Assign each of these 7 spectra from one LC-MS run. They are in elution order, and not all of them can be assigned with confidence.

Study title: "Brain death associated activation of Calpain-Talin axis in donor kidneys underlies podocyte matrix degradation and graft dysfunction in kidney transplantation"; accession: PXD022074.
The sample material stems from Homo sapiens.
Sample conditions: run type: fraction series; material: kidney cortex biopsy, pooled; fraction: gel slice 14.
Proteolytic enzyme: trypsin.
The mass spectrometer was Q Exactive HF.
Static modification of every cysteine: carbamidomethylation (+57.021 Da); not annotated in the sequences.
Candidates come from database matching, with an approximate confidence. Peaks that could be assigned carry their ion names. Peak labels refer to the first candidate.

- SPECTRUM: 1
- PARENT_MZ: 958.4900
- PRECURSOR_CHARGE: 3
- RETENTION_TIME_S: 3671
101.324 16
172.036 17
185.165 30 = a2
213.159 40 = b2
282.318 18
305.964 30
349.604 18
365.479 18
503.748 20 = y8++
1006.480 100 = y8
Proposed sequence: VILAEFDYKAEPLETFPFDQSKER selected as M+1 (confidence 60%)
Precursor neutral mass: 2872.448 Da (M+1 peak)

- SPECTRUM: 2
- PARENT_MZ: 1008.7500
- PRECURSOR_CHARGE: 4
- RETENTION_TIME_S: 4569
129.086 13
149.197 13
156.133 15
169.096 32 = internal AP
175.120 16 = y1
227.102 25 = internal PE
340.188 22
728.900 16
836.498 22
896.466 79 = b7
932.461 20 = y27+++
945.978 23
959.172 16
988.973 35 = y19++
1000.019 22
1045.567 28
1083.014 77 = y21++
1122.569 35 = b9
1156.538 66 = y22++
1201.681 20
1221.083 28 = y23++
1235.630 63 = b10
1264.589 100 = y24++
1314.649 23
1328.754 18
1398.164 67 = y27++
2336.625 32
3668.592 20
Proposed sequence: FRFNFLAPELPAVSEFSTSETMGHSADRLAAAFAVSR selected as M+2 (confidence 90%)
Chemical formula: C181H273N49O54S
Theoretical neutral mass: 4028.9843 Da
Bond coverage: 9 of 36
Precursor neutral mass: 4030.971 Da (M+2 peak)

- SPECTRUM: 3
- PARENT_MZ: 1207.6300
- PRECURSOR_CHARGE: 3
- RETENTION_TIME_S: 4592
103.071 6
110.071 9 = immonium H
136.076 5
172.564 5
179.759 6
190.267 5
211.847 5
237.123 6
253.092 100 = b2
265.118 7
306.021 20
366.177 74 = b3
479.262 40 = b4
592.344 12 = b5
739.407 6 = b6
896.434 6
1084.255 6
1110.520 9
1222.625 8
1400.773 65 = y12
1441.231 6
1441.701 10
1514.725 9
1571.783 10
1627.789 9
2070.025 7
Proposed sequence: DHILLFNDAHFLMASLGAHDPQTTQELLTTLR selected as M+2 (confidence 40%) or DHILLFN[+0.9840]DAHFLMASLGAHDPQTTQELLTTLR selected as M+1 (confidence 20%)
Either deamidation, or the instrument picked a heavier isotope.
Precursor neutral mass: 3619.868 Da (M+2 peak)

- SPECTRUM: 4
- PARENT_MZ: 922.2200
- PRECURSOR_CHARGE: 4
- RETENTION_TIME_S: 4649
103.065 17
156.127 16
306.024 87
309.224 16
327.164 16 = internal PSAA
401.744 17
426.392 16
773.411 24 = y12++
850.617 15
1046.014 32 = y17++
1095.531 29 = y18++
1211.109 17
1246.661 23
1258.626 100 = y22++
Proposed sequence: AAGELGIAVCNIPSAAVEETADSTICHILNLYRR selected as M+1 (confidence 55%) or AAGELGIAVCN[+0.9840]IPSAAVEETADSTICHILNLYRR (confidence 5%)
Either deamidation, or the instrument picked a heavier isotope.
Precursor neutral mass: 3684.851 Da (M+1 peak)

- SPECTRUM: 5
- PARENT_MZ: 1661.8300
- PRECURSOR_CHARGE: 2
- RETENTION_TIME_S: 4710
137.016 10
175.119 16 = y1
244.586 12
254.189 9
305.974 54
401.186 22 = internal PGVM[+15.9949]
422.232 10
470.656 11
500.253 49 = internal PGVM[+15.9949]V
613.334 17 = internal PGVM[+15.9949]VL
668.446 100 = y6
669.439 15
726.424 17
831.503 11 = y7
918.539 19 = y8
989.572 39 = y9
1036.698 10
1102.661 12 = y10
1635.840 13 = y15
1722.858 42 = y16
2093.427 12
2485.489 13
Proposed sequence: DSVNPGVM[+15.9949]VLLGCGALSSTCGQLASYPLALVR selected as M+1 (confidence 45%) or DSVN[+0.9840]PGVM[+15.9949]VLLGCGALSSTCGQLASYPLALVR (confidence 40%)
Either deamidation, or the instrument picked a heavier isotope.
Precursor neutral mass: 3321.645 Da (M+1 peak)

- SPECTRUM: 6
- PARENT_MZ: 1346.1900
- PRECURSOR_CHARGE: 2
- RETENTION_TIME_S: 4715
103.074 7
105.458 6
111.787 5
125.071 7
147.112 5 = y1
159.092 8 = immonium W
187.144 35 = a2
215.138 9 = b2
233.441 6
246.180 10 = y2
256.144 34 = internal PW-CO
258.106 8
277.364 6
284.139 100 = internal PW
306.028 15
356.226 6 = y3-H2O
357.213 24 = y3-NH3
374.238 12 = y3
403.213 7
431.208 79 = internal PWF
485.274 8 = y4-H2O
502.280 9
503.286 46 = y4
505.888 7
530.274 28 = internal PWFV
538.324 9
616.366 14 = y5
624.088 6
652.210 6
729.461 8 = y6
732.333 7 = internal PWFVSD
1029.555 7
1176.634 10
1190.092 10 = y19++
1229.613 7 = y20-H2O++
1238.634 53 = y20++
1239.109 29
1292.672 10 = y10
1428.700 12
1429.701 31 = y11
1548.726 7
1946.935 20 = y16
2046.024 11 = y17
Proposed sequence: TIPWFVSDTTIHDFN[+0.9840]WLIEQVK selected as M+1 (confidence 65%) or TIPWFVSDTTIHDFNWLIEQVK selected as M+2 (confidence 20%)
Either deamidation, or the instrument picked a heavier isotope.
Precursor neutral mass: 2690.365 Da (M+1 peak)

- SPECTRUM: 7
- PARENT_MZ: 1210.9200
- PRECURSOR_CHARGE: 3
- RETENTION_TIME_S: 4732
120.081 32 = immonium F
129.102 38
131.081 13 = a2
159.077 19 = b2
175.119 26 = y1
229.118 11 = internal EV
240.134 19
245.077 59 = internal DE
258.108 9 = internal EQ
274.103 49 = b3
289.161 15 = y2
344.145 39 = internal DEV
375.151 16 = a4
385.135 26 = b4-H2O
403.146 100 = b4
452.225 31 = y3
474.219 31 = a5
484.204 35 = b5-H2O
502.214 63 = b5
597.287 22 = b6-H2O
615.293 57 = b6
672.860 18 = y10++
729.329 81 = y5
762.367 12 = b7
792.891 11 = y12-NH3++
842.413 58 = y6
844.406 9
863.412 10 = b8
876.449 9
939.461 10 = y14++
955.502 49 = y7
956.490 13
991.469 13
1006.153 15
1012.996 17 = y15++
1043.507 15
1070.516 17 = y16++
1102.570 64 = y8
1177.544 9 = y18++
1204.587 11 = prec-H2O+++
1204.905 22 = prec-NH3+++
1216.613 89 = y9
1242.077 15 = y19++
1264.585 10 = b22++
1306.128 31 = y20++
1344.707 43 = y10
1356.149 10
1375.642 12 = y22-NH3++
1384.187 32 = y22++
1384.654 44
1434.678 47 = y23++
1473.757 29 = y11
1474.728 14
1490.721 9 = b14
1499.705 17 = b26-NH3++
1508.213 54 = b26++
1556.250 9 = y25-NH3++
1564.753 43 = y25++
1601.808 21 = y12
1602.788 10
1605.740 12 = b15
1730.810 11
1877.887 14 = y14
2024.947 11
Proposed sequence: SADEVLFTGVKEVDDFFEQEKNFLINYYNR selected as M+1 (confidence 99%)
Chemical formula: C166H241N39O53
Theoretical neutral mass: 3628.7362 Da
Bond coverage: 25 of 29
Precursor neutral mass: 3629.738 Da (M+1 peak)